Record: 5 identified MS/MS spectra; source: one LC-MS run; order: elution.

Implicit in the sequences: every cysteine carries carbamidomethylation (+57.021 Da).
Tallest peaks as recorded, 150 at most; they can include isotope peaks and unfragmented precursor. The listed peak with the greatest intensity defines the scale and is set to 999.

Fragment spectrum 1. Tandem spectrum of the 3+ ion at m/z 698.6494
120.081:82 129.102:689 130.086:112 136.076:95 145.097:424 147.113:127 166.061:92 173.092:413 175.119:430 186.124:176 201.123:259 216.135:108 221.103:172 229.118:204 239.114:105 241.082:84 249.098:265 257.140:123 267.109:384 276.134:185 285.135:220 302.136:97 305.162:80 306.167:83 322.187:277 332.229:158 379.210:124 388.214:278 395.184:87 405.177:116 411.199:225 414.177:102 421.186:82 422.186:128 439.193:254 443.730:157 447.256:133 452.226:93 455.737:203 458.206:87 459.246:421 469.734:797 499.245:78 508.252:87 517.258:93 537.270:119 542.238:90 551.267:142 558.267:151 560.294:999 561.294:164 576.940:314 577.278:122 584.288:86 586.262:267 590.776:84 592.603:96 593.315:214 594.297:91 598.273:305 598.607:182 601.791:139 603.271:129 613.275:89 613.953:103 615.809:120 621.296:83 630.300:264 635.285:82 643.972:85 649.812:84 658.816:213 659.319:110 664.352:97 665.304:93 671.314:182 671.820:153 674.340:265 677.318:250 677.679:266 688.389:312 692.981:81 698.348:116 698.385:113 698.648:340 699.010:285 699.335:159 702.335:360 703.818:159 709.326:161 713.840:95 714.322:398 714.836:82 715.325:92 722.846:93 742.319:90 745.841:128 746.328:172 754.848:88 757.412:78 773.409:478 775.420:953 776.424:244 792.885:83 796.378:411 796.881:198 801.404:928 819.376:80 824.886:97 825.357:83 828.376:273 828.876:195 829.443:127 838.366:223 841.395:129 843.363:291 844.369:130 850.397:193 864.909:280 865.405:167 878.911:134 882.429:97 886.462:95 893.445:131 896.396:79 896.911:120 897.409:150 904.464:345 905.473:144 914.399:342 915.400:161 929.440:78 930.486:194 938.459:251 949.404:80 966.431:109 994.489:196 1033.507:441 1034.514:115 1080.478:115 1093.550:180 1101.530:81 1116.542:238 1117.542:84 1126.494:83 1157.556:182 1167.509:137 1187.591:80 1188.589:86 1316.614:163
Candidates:
1. TAEHFQEAM[+15.9949]EESKTHFR (high, 99%)
Elemental formula: C89H132N26O31S
Error: -0.4 ppm
Explained intensity: 47%
Species: Homo sapiens
Peaks accounted for: y1+ at 175.119 | y2+ at 322.187 | y3+ at 459.246 | y4+ at 560.294 | y5+ at 688.389 | y6+ at 775.420 | y6++ at 388.214 | y7+ at 904.464 | y8+ at 1033.507 | y8++ at 517.258 | y9++ at 590.776 | y12++ at 754.848 | y13++ at 828.376 | y14++ at 896.911 | y14+++ at 598.273 | b2+ at 173.092 | b3+ at 302.136 | b4+ at 439.193 | b5+ at 586.262 | b6+ at 714.322 | b7+ at 843.363 | b7++ at 422.186 | b8+ at 914.399 | y2-NH3+ at 305.162 | y6-H2O+ at 757.412 | y6-H2O++ at 379.210 | y7-H2O+ at 886.462 | y7-H2O++ at 443.730 | y8-H2O++ at 508.252 | y9-CH4SO+ at 1116.542 | y12-CH4SO++ at 722.846 | y12-H2O++ at 745.841 | y12-NH3++ at 746.328 | y13-CH4SO++ at 796.378 | y13-H2O++ at 819.376 | y14-CH4SO++ at 864.909 | b4-H2O+ at 421.186 | b7-H2O+ at 825.357 | b8-H2O+ at 896.396 | a2+ at 145.097 | a4+ at 411.199 | a5+ at 558.267 | parent-CH4SO+++ at 677.318 | parent+++ at 698.648 | int FQE at 405.177 | int EHF at 414.177 | int EHFQ at 542.238 | imm. F at 120.081 | y4+ M+1 at 561.294 | y14+++ M+1 at 598.607 | b6+ M+1 at 715.325 | y6+ M+1 at 776.424 | y13-CH4SO++ M+1 at 796.881 | y13++ M+1 at 828.876 | b7+ M+1 at 844.369 | y14-CH4SO++ M+1 at 865.405 | y14++ M+1 at 897.409 | y7+ M+1 at 905.473 | b8+ M+1 at 915.400 | y8+ M+1 at 1034.514 | y9-CH4SO+ M+1 at 1117.542

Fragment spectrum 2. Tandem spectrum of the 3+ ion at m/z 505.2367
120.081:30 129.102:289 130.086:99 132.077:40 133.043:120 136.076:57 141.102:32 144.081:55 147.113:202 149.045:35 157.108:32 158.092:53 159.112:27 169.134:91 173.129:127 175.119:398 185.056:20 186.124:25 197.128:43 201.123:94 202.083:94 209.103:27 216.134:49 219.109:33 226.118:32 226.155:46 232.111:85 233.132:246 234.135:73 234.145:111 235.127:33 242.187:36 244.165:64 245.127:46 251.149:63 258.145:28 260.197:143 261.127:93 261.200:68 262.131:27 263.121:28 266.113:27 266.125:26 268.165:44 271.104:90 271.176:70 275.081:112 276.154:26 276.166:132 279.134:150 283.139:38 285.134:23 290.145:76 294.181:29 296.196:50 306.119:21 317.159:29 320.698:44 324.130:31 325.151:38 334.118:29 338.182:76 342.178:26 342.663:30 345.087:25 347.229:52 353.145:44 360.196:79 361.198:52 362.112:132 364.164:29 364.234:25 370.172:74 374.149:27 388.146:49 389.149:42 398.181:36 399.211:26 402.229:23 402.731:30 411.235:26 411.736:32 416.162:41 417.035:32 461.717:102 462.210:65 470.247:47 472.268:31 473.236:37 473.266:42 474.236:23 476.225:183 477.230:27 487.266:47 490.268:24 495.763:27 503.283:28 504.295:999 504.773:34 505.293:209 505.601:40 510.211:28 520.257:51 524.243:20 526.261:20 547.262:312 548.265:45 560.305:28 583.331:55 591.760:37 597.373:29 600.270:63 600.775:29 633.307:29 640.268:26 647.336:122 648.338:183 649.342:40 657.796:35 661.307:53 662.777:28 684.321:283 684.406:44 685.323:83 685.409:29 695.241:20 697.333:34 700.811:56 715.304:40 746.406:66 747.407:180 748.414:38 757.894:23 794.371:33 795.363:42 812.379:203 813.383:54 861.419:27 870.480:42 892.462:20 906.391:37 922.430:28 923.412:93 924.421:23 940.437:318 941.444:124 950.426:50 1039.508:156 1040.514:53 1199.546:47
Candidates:
1. ISNCVQQHAWDR (high, 99%)
Elemental formula: C63H96N22O20S
Error: -0.6 ppm
Explained intensity: 33%
Species: Homo sapiens
Peaks accounted for: y1+ at 175.119 | y2+ at 290.145 | y3+ at 476.225 | y4+ at 547.262 | y5+ at 684.321 | y5++ at 342.663 | y6+ at 812.379 | y7+ at 940.437 | y8+ at 1039.508 | y8++ at 520.257 | y9+ at 1199.546 | y9++ at 600.270 | y11++ at 700.811 | b2+ at 201.123 | y1-H2O+ at 157.108 | y1-NH3+ at 158.092 | y6-H2O+ at 794.371 | y6-NH3++ at 398.181 | y7-H2O+ at 922.430 | y7-NH3+ at 923.412 | y7-H2O++ at 461.717 | y7-NH3++ at 462.210 | y9-NH3++ at 591.760 | a2+ at 173.129 | int SNC at 362.112 | int NCV at 374.149 | int HAWD at 510.211 | imm. C(cam) at 133.043 | y3+ M+1 at 477.230 | y4+ M+1 at 548.265 | y9++ M+1 at 600.775 | y5+ M+1 at 685.323 | y6+ M+1 at 813.383 | y7-NH3+ M+1 at 924.421 | y7+ M+1 at 941.444 | y8+ M+1 at 1040.514

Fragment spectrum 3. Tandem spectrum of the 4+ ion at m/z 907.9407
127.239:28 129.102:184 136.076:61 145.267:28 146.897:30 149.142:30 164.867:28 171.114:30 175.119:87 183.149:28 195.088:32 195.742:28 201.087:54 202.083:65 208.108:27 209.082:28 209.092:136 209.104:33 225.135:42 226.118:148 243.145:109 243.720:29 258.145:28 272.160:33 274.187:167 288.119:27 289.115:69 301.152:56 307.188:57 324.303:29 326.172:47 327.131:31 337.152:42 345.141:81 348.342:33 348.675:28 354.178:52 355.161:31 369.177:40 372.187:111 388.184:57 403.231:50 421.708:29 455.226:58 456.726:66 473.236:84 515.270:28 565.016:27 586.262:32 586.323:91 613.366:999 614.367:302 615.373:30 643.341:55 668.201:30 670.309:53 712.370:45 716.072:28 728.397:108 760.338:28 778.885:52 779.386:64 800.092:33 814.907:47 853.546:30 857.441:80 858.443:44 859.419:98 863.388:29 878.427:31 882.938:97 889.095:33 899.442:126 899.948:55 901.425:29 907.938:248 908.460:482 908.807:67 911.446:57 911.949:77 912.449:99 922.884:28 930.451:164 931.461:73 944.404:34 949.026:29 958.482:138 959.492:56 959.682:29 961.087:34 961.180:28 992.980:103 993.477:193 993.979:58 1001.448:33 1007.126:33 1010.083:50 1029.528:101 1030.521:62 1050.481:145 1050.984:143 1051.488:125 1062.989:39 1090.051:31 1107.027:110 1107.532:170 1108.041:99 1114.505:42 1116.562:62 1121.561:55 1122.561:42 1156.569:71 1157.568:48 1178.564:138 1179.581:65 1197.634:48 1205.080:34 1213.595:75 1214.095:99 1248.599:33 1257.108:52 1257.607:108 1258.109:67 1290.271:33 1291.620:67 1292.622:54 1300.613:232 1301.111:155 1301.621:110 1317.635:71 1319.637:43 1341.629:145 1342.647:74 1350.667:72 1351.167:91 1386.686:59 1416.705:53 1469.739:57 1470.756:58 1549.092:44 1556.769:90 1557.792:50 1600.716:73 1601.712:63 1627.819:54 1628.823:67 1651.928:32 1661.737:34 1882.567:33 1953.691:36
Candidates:
1. NKETLGSEAVSSNVIDYGHASKYGYTEDPLEVR (high, 98%)
Elemental formula: C157H242N42O57
Error: +0.2 ppm
Explained intensity: 70%
Species: Homo sapiens
Peaks accounted for: y1+ at 175.119 | y2+ at 274.187 | y3+ at 403.231 | y5+ at 613.366 | y5++ at 307.188 | y6+ at 728.397 | y7+ at 857.441 | y8+ at 958.482 | y9+ at 1121.561 | y10+ at 1178.564 | y11+ at 1341.629 | y12+ at 1469.739 | y13+ at 1556.769 | y13++ at 778.885 | y14+ at 1627.819 | y15++ at 882.938 | y16++ at 911.446 | y17++ at 992.980 | y18++ at 1050.481 | y19++ at 1107.027 | y20++ at 1156.569 | y21++ at 1213.595 | y22++ at 1257.108 | y23++ at 1300.613 | b2+ at 243.145 | b3+ at 372.187 | b4+ at 473.236 | b5+ at 586.323 | b6+ at 643.341 | b8+ at 859.419 | b9+ at 930.451 | b10+ at 1029.528 | b10++ at 515.270 | b11+ at 1116.562 | b13+ at 1317.635 | b14+ at 1416.705 | b26++ at 1386.686 | y21-NH3++ at 1205.080 | y22-NH3++ at 1248.599 | y23-H2O++ at 1291.620 | b2-H2O+ at 225.135 | b2-NH3+ at 226.118 | b3-H2O+ at 354.178 | b3-NH3+ at 355.161 | b4-H2O+ at 455.226 | b7-H2O+ at 712.370 | b8-NH3++ at 421.708 | b9-H2O+ at 912.449 | b9-H2O++ at 456.726 | parent++++ at 907.938 | int LG at 171.114 | int GH at 195.088 | int EA at 201.087 | int SN at 202.083 | int HA at 209.104 | int KE at 258.145 | int TLG at 272.160 | int SEA at 288.119 | int SSN at 289.115 | int SNV at 301.152 | int DPL at 326.172 | int GSEA at 345.141 | int VSSN at 388.184 | imm. Y at 136.076 | y5+ M+1 at 614.367 | y5+ M+2 at 615.373 | y13++ M+1 at 779.386 | y7+ M+1 at 858.443 | y16++ M+1 at 911.949 | b9+ M+1 at 931.461 | y8+ M+1 at 959.492 | y17++ M+1 at 993.477 | y17++ M+2 at 993.979 | y18++ M+1 at 1050.984 | y18++ M+2 at 1051.488 | y19++ M+1 at 1107.532 | y19++ M+2 at 1108.041 | y9+ M+1 at 1122.561 | y21++ M+1 at 1214.095 | y22++ M+1 at 1257.607 | y22++ M+2 at 1258.109 | y23++ M+1 at 1301.111 | y23++ M+2 at 1301.621 | y14+ M+1 at 1628.823

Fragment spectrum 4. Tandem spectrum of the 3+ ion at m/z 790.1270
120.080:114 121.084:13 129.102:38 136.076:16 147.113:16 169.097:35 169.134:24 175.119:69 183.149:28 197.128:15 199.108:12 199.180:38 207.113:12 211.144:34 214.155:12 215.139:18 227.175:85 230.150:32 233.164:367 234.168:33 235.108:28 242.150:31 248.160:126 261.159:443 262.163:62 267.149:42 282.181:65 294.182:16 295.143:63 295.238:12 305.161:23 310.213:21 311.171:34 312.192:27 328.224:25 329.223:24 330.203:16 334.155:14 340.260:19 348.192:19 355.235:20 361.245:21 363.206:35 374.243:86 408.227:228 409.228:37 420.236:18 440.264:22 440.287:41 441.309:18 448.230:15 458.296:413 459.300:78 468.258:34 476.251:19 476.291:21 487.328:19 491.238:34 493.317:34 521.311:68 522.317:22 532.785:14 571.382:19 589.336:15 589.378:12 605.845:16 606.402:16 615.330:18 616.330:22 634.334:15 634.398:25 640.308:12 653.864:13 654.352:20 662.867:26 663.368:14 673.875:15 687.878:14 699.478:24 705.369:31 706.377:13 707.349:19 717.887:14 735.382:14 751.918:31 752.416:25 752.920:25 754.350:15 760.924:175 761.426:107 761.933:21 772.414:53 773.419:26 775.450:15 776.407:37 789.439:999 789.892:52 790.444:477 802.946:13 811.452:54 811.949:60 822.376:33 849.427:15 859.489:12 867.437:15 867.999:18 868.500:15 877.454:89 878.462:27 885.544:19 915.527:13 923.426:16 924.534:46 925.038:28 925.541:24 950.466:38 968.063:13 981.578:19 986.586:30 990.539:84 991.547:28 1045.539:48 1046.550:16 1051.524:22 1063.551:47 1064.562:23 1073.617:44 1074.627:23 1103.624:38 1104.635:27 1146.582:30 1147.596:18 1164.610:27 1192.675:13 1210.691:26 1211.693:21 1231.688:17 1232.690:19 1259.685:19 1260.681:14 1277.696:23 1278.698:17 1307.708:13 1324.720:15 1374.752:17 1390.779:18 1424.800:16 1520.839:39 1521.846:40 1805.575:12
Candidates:
1. LFFILLTPVNHSTADKIPLTK (high, 99%)
Elemental formula: C113H182N26O29
Error: +1.1 ppm
Explained intensity: 54%
Species: Homo sapiens
Peaks accounted for: y1+ at 147.113 | y2+ at 248.160 | y3+ at 361.245 | y4+ at 458.296 | y5+ at 571.382 | y6+ at 699.478 | y8+ at 885.544 | y9+ at 986.586 | y10+ at 1073.617 | y11+ at 1210.691 | y11++ at 605.845 | y12+ at 1324.720 | y12++ at 662.867 | y14+ at 1520.839 | y14++ at 760.924 | y15++ at 811.452 | y16++ at 867.999 | y17++ at 924.534 | b2+ at 261.159 | b3+ at 408.227 | b4+ at 521.311 | b5+ at 634.398 | y1-H2O+ at 129.102 | y2-H2O+ at 230.150 | y4-H2O+ at 440.287 | y11-H2O+ at 1192.675 | y12-NH3+ at 1307.708 | y12-H2O++ at 653.864 | y12-NH3++ at 654.352 | y14-H2O++ at 751.918 | y15-NH3++ at 802.946 | y16-NH3++ at 859.489 | y17-H2O++ at 915.527 | a2+ at 233.164 | a4+ at 493.317 | a5+ at 606.402 | int PV-CO at 169.134 | int IP-CO at 183.149 | int PV at 197.128 | int TP at 199.108 | int IL-CO at 199.180 | int IP at 211.144 | int LT at 215.139 | int IL at 227.175 | int FF-CO at 267.149 | int LTP-H2O at 294.182 | int FF at 295.143 | int LLT-H2O at 310.213 | int PVN at 311.171 | int LTP at 312.192 | int LLT at 328.224 | int ILL at 340.260 | int FIL at 374.243 | int ILLT at 441.309 | int PVNH at 448.230 | int FILL at 487.328 | imm. F at 120.080 | imm. F M+1 at 121.084 | a2+ M+1 at 234.168 | b2+ M+1 at 262.163 | b3+ M+1 at 409.228 | y4+ M+1 at 459.300 | b4+ M+1 at 522.317 | y12++ M+1 at 663.368 | y14-H2O++ M+1 at 752.416 | y14-H2O++ M+2 at 752.920 | y14++ M+1 at 761.426 | y14++ M+2 at 761.933 | y15++ M+1 at 811.949 | y16++ M+1 at 868.500 | y17++ M+1 at 925.038 | y17++ M+2 at 925.541 | y10+ M+1 at 1074.627 | y11+ M+1 at 1211.693 | y14+ M+1 at 1521.846

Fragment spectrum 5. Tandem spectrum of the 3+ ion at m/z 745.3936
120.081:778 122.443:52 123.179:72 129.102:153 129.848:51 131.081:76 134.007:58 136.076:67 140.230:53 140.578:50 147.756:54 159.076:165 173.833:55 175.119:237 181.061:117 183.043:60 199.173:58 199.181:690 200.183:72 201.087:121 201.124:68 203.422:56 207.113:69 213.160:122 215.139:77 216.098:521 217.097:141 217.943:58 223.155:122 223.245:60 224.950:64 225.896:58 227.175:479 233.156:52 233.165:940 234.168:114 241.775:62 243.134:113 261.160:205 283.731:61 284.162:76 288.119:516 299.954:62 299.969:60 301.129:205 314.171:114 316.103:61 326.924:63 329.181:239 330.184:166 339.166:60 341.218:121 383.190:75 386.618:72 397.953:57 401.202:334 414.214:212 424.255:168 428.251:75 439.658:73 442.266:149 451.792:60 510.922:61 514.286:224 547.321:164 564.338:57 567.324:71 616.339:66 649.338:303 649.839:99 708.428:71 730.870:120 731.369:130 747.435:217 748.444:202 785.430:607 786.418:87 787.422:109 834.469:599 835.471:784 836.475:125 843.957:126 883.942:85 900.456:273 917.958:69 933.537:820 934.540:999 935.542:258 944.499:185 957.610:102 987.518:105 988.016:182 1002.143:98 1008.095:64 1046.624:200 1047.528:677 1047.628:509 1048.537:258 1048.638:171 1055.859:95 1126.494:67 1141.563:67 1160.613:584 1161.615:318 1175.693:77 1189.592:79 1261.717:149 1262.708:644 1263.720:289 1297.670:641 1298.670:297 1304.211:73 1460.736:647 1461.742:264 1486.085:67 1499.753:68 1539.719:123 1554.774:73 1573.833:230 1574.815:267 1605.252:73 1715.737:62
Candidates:
1. IFSAEIIYHLFDAFTKYR (high, 99%)
Elemental formula: C109H156N24O27
Error: +0.8 ppm
Explained intensity: 40%
Species: Homo sapiens
Peaks accounted for: y1+ at 175.119 | y4+ at 567.324 | y4++ at 284.162 | y6+ at 785.430 | y7+ at 900.456 | y8+ at 1047.528 | y9+ at 1160.613 | y10+ at 1297.670 | y10++ at 649.338 | y11+ at 1460.736 | y11++ at 730.870 | y12+ at 1573.833 | y12++ at 787.422 | y13++ at 843.957 | y16++ at 987.518 | b2+ at 261.160 | a2+ at 233.165 | int SAE at 288.119 | int AEI at 314.171 | int SAEI at 401.202 | int IYH at 414.214 | imm. F at 120.081 | imm. Y at 136.076 | a2+ M+1 at 234.168 | y10++ M+1 at 649.839 | y11++ M+1 at 731.369 | y16++ M+1 at 988.016 | y8+ M+1 at 1048.537 | y9+ M+1 at 1161.615 | y10+ M+1 at 1298.670 | y11+ M+1 at 1461.742

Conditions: Taxonomy: Homo sapiens. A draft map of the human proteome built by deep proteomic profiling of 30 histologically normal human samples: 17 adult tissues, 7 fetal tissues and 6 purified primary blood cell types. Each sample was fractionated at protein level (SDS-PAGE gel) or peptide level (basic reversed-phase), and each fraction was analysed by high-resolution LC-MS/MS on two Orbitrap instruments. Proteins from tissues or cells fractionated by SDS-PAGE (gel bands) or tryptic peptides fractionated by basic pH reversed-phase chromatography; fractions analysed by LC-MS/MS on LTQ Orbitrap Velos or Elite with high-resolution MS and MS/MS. Experimental condition: clinical group: histologically normal; time: fetal; material: ovary; extract: basic reversed-phase peptide fractionation; method: basic reversed-phase fractionation, LTQ Orbitrap Elite; fraction: 05. The proteins were cleaved with trypsin. The technique used to fragment the peptides was HCD.